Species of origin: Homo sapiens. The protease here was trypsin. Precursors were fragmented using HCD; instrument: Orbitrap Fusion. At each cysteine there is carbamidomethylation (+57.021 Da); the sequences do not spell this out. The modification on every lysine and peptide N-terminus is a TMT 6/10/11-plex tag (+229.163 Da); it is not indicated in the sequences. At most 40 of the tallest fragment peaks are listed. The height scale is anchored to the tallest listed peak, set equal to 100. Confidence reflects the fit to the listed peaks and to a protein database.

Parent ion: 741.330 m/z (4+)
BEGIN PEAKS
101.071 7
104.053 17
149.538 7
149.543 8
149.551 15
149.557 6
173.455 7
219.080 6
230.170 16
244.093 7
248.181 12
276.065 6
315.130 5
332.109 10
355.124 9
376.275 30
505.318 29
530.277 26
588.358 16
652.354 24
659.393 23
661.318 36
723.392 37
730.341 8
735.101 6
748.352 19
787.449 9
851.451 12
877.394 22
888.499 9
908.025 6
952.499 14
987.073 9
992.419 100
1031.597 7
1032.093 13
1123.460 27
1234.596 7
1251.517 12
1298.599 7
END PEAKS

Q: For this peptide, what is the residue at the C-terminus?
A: Lysine, i.e. K.

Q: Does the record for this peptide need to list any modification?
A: Yes. On the peptide: oxidation on M20.

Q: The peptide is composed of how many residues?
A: It contains 22 residues.

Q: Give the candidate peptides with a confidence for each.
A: NADMSEDMQQDAVDCATQAM(ox)EK
Certainty: secure, 99%

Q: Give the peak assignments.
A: 376.275 (y1), 505.318 (y2), 652.354 (y3), 723.392 (y4), 851.451 (y5), 952.499 (y6), 1298.599 (y9), 530.277 (b3), 661.318 (b4), 748.352 (b5), 877.394 (b6), 992.419 (b7), 1123.460 (b8), 1251.517 (b9), 588.358 (y3-CH4SO), 659.393 (y4-CH4SO), 787.449 (y5-CH4SO), 888.499 (y6-CH4SO), 1234.596 (y9-CH4SO), 730.341 (b5-H2O), 219.080 (int. MS), 244.093 (int. QD), 276.065 (int. DC), 315.130 (int. QDA), 332.109 (int. SED), 101.071 (imm Q), 104.053 (imm M), 230.170 (whole tag)